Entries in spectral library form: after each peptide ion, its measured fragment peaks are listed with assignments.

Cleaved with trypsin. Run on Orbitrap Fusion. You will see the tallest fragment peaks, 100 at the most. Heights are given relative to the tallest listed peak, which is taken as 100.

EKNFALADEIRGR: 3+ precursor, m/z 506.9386
pic 129.102 intensité 41
pic 130.087 intensité 3
pic 136.075 intensité 9
pic 147.113 intensité 6
pic 157.133 intensité 4 <int. AL-CO>
pic 173.128 intensité 5
pic 173.427 intensité 25
pic 175.119 intensité 6 <y1>
pic 185.128 intensité 2 <int. AL>
pic 185.164 intensité 7
pic 193.097 intensité 4
pic 197.127 intensité 2
pic 201.123 intensité 3
pic 213.160 intensité 3
pic 222.123 intensité 7
pic 223.107 intensité 2
pic 232.140 intensité 2 <y2>
pic 234.123 intensité 4 <int. NF-CO>
pic 235.144 intensité 2
pic 240.134 intensité 22 <b2-H2O>
pic 246.180 intensité 3
pic 251.166 intensité 10 <y4++>
pic 258.144 intensité 3 <b2>
pic 262.118 intensité 4 <int. NF>
pic 272.171 intensité 3
pic 297.091 intensité 2
pic 301.698 intensité 2
pic 303.177 intensité 2
pic 315.688 intensité 14 <y5++>
pic 333.155 intensité 4 <int. NFA>
pic 337.152 intensité 4
pic 345.666 intensité 3
pic 354.176 intensité 4 <b3-H2O>
pic 372.187 intensité 4 <b3>
pic 373.202 intensité 2 <y6++>
pic 407.216 intensité 9
pic 408.719 intensité 12 <y7++>
pic 448.231 intensité 2
pic 452.250 intensité 2
pic 453.492 intensité 7
pic 453.742 intensité 8
pic 457.247 intensité 2
pic 458.247 intensité 3
pic 462.224 intensité 2
pic 463.925 intensité 6 <y12+++>
pic 465.261 intensité 22 <y8++>
pic 467.582 intensité 7
pic 468.247 intensité 3
pic 470.256 intensité 3
pic 470.928 intensité 4
pic 471.237 intensité 2
pic 473.249 intensité 4
pic 477.231 intensité 3
pic 482.766 intensité 3
pic 482.852 intensité 2
pic 482.927 intensité 3
pic 488.254 intensité 2
pic 489.250 intensité 6
pic 494.932 intensité 3
pic 495.261 intensité 8
pic 495.929 intensité 4
pic 500.234 intensité 2
pic 500.781 intensité 47 <y9++>
pic 500.936 intensité 38 <precursor-H2O+++>
pic 508.779 intensité 2
pic 531.289 intensité 2
pic 546.283 intensité 2
pic 564.806 intensité 2
pic 572.297 intensité 3
pic 574.314 intensité 52 <y10++>
pic 579.309 intensité 5
pic 580.286 intensité 4
pic 589.326 intensité 3
pic 596.807 intensité 4
pic 615.323 intensité 2
pic 621.353 intensité 8
pic 622.824 intensité 11 <y11-NH3++>
pic 630.368 intensité 5 <y5>
pic 631.336 intensité 100 <y11++>
pic 646.318 intensité 6
pic 647.323 intensité 6
pic 648.314 intensité 3
pic 653.352 intensité 9
pic 658.343 intensité 2
pic 677.895 intensité 2
pic 690.320 intensité 3
pic 695.376 intensité 2 <y12++>
pic 700.869 intensité 4
pic 728.370 intensité 4 <y6-NH3>
pic 759.395 intensité 2
pic 760.400 intensité 4
pic 784.396 intensité 3
pic 791.436 intensité 3
pic 799.402 intensité 5 <y7-NH3>
pic 813.428 intensité 4
pic 816.431 intensité 3 <y7>
pic 833.928 intensité 3
pic 871.433 intensité 2 <b8-H2O>
pic 912.488 intensité 2 <y8-NH3>
pic 1105.566 intensité 3
Estimated probability: 99%

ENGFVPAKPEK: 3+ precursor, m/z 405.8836
pic 120.081 intensité 19 <imm F>
pic 129.066 intensité 2
pic 129.102 intensité 23 <y1-H2O>
pic 130.086 intensité 5 <y1-NH3>
pic 136.075 intensité 5
pic 139.050 intensité 1
pic 141.102 intensité 4 <int. PA-CO>
pic 147.113 intensité 7 <y1>
pic 155.081 intensité 1
pic 169.097 intensité 4 <int. PA>
pic 169.133 intensité 2 <int. VP-CO>
pic 172.072 intensité 1 <int. NG>
pic 173.452 intensité 1
pic 175.119 intensité 4
pic 177.102 intensité 11 <int. GF-CO>
pic 181.061 intensité 10
pic 187.108 intensité 2 <y3++>
pic 197.128 intensité 17 <int. VP>
pic 198.087 intensité 2
pic 199.071 intensité 3
pic 199.107 intensité 1 <int. PE-CO>
pic 200.139 intensité 2 <int. AK>
pic 205.097 intensité 13 <int. GF>
pic 209.056 intensité 7
pic 209.134 intensité 9
pic 217.647 intensité 1
pic 219.149 intensité 5 <int. FV-CO>
pic 223.131 intensité 2
pic 226.082 intensité 13 <b2-H2O>
pic 227.102 intensité 5 <int. PE>
pic 238.082 intensité 1
pic 244.093 intensité 1 <b2>
pic 245.113 intensité 1
pic 247.143 intensité 1 <int. FV>
pic 258.145 intensité 1 <y2-H2O>
pic 259.144 intensité 2
pic 261.156 intensité 1
pic 267.110 intensité 1
pic 271.153 intensité 1
pic 274.118 intensité 5
pic 274.187 intensité 1
pic 276.155 intensité 2 <y2>
pic 283.104 intensité 3 <b3-H2O>
pic 284.103 intensité 2
pic 286.673 intensité 1 <y5++>
pic 297.192 intensité 9 <int. PAK>
pic 302.112 intensité 1
pic 304.165 intensité 2 <int. GFV>
pic 319.140 intensité 4 <int. NGF>
pic 326.195 intensité 18 <y6-H2O++>
pic 335.200 intensité 100 <y6++>
pic 337.187 intensité 2
pic 351.191 intensité 2
pic 351.521 intensité 2
pic 355.198 intensité 6 <y3-H2O>
pic 367.140 intensité 4
pic 373.208 intensité 38 <y3>
pic 373.866 intensité 2
pic 374.697 intensité 5
pic 374.948 intensité 6
pic 375.235 intensité 3
pic 384.166 intensité 6
pic 384.735 intensité 18 <y7++>
pic 385.151 intensité 60
pic 388.197 intensité 1
pic 393.877 intensité 1
pic 396.259 intensité 2 <int. VPAK>
pic 396.863 intensité 4
pic 397.217 intensité 7
pic 400.193 intensité 1
pic 400.527 intensité 2
pic 402.178 intensité 3
pic 403.165 intensité 1
pic 413.146 intensité 6
pic 418.866 intensité 2
pic 424.216 intensité 1
pic 430.173 intensité 2 <b4-H2O>
pic 452.738 intensité 1
pic 453.233 intensité 1
pic 461.741 intensité 5 <b9-H2O++>
pic 483.292 intensité 2 <y4-H2O>
pic 486.778 intensité 4 <y9++>
pic 490.263 intensité 1
pic 501.303 intensité 9 <y4>
pic 517.258 intensité 2
pic 523.287 intensité 7 <int. PAKPE>
pic 526.263 intensité 11 <b10-H2O++>
pic 531.253 intensité 2
pic 535.286 intensité 2 <y10-NH3++>
pic 541.297 intensité 5
pic 554.328 intensité 3 <y5-H2O>
pic 572.340 intensité 18 <y5>
pic 586.279 intensité 2
pic 594.791 intensité 20
pic 622.358 intensité 1
pic 651.381 intensité 3 <y6-H2O>
pic 669.392 intensité 63 <y6>
pic 768.458 intensité 4 <y7>
Estimated probability: 99%

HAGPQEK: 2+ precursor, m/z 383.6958
pic 86.096 intensité 21
pic 101.071 intensité 16 <imm Q>
pic 102.055 intensité 15 <imm E>
pic 110.071 intensité 56 <imm H>
pic 112.087 intensité 9
pic 113.070 intensité 5
pic 115.086 intensité 8
pic 120.080 intensité 5
pic 129.066 intensité 9
pic 129.102 intensité 100 <y1-H2O>
pic 130.086 intensité 26 <y1-NH3>
pic 131.081 intensité 6
pic 136.075 intensité 11
pic 141.065 intensité 10
pic 142.122 intensité 4
pic 143.118 intensité 4
pic 147.076 intensité 7
pic 147.112 intensité 28 <y1>
pic 157.108 intensité 5
pic 158.092 intensité 9
pic 171.076 intensité 5
pic 175.071 intensité 4
pic 175.118 intensité 31
pic 181.108 intensité 11 <a2>
pic 183.112 intensité 4
pic 185.164 intensité 7
pic 186.123 intensité 8
pic 187.144 intensité 48
pic 204.134 intensité 4
pic 209.103 intensité 24 <b2>
pic 215.139 intensité 4
pic 215.647 intensité 5
pic 223.627 intensité 5
pic 225.098 intensité 4
pic 226.118 intensité 9
pic 232.140 intensité 4
pic 240.138 intensité 6
pic 253.165 intensité 8
pic 258.145 intensité 7 <y2-H2O>
pic 266.125 intensité 6 <b3>
pic 267.115 intensité 4
pic 270.192 intensité 10
pic 274.188 intensité 4
pic 275.207 intensité 5
pic 276.156 intensité 5 <y2>
pic 278.676 intensité 4
pic 280.169 intensité 27
pic 287.674 intensité 5
pic 299.146 intensité 9
pic 303.214 intensité 7
pic 314.501 intensité 5
pic 316.824 intensité 6
pic 323.171 intensité 4
pic 336.506 intensité 41
pic 336.840 intensité 29
pic 337.173 intensité 6
pic 340.677 intensité 26
pic 341.183 intensité 20
pic 342.181 intensité 58
pic 342.515 intensité 37
pic 342.850 intensité 7
pic 343.179 intensité 4
pic 347.697 intensité 5
pic 356.241 intensité 9
pic 362.201 intensité 5
pic 367.199 intensité 8
pic 374.710 intensité 7
pic 375.189 intensité 11
pic 376.179 intensité 4
pic 377.199 intensité 4
pic 380.202 intensité 6
pic 393.679 intensité 11
pic 402.684 intensité 24
pic 403.185 intensité 25
pic 438.207 intensité 4
pic 449.217 intensité 4
pic 452.239 intensité 5
pic 452.576 intensité 9
pic 457.726 intensité 7
pic 458.226 intensité 13
pic 459.224 intensité 10
pic 459.294 intensité 5
pic 463.238 intensité 4 <a5>
pic 466.208 intensité 5
pic 466.733 intensité 17
pic 467.232 intensité 25
pic 471.244 intensité 4
pic 476.241 intensité 5
pic 481.248 intensité 4
pic 481.585 intensité 12
pic 481.920 intensité 5
pic 491.237 intensité 7 <b5>
pic 501.266 intensité 5 <y4>
pic 523.271 intensité 5
pic 523.775 intensité 11
pic 556.345 intensité 4
pic 558.288 intensité 10 <y5>
pic 629.325 intensité 12 <y6>
pic 636.345 intensité 5
pic 637.351 intensité 7
Estimated probability: 95%

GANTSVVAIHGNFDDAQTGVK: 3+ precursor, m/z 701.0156
pic 170.091 intensité 4
pic 171.075 intensité 12
pic 186.086 intensité 4 <int. AN>
pic 187.107 intensité 5 <int. SV>
pic 188.102 intensité 10 <int. NT-CO>
pic 198.086 intensité 10 <int. NT-H2O>
pic 216.097 intensité 19 <int. NT>
pic 243.107 intensité 12 <b3>
pic 267.108 intensité 5
pic 270.145 intensité 4
pic 270.181 intensité 7 <int. VVA>
pic 285.119 intensité 5
pic 286.175 intensité 7 <y3-NH3>
pic 298.149 intensité 5
pic 299.134 intensité 11
pic 303.201 intensité 7 <y3>
pic 316.161 intensité 4 <a4>
pic 322.186 intensité 5 <int. AIH>
pic 326.145 intensité 7 <b4-H2O>
pic 344.155 intensité 17 <b4>
pic 353.220 intensité 4
pic 357.212 intensité 13 <int. SVVA>
pic 366.177 intensité 5
pic 369.147 intensité 4
pic 378.137 intensité 4
pic 384.187 intensité 4
pic 396.150 intensité 5
pic 404.249 intensité 10 <y4>
pic 413.176 intensité 11 <b5-H2O>
pic 467.233 intensité 4
pic 477.207 intensité 4
pic 482.373 intensité 4
pic 494.234 intensité 5
pic 495.219 intensité 8
pic 512.244 intensité 9 <b6-H2O>
pic 513.238 intensité 6
pic 532.308 intensité 4 <y5>
pic 598.317 intensité 8
pic 603.342 intensité 23 <y6>
pic 607.355 intensité 6
pic 611.312 intensité 4 <b7-H2O>
pic 612.302 intensité 4 <b7-NH3>
pic 614.308 intensité 7
pic 635.798 intensité 6 <y12-H2O++>
pic 636.290 intensité 5 <y12-NH3++>
pic 637.321 intensité 5
pic 644.799 intensité 68 <y12++>
pic 646.320 intensité 4
pic 646.660 intensité 7
pic 646.841 intensité 4
pic 646.985 intensité 7
pic 647.860 intensité 7
pic 648.843 intensité 16
pic 652.325 intensité 26
pic 652.658 intensité 39
pic 665.009 intensité 5
pic 665.346 intensité 16
pic 676.334 intensité 5
pic 683.325 intensité 4
pic 683.819 intensité 5 <b14-NH3++>
pic 689.005 intensité 7
pic 692.838 intensité 5
pic 695.011 intensité 30 <precursor-H2O+++>
pic 718.370 intensité 18 <y7>
pic 736.860 intensité 39 <y14++>
pic 755.360 intensité 5
pic 777.884 intensité 7 <y15-NH3++>
pic 786.393 intensité 100 <y15++>
pic 795.429 intensité 5 <b9-H2O>
pic 827.425 intensité 4
pic 833.411 intensité 19
pic 835.927 intensité 65 <y16++>
pic 843.424 intensité 5
pic 853.419 intensité 4
pic 862.423 intensité 5
pic 870.411 intensité 5
pic 870.933 intensité 8 <y17-NH3++>
pic 871.419 intensité 7
pic 879.444 intensité 96 <y17++>
pic 920.959 intensité 8 <y18-H2O++>
pic 921.458 intensité 9 <y18-NH3++>
pic 929.969 intensité 37 <y18++>
pic 930.469 intensité 47 <y18++ 13C>
pic 934.961 intensité 6
pic 935.447 intensité 4
pic 961.002 intensité 4
pic 969.016 intensité 5
pic 969.480 intensité 6
pic 977.982 intensité 10
pic 978.479 intensité 23 <y19-NH3++>
pic 980.466 intensité 15 <y9>
pic 986.990 intensité 12 <y19++>
pic 987.486 intensité 20 <y19++ 13C>
pic 1077.513 intensité 6
pic 1094.511 intensité 14 <y10>
pic 1134.515 intensité 7 <y11-NH3>
pic 1151.531 intensité 76 <y11>
pic 1288.592 intensité 50 <y12>
pic 1401.665 intensité 7 <y13>
pic 1472.716 intensité 6 <y14>
Estimated probability: 99%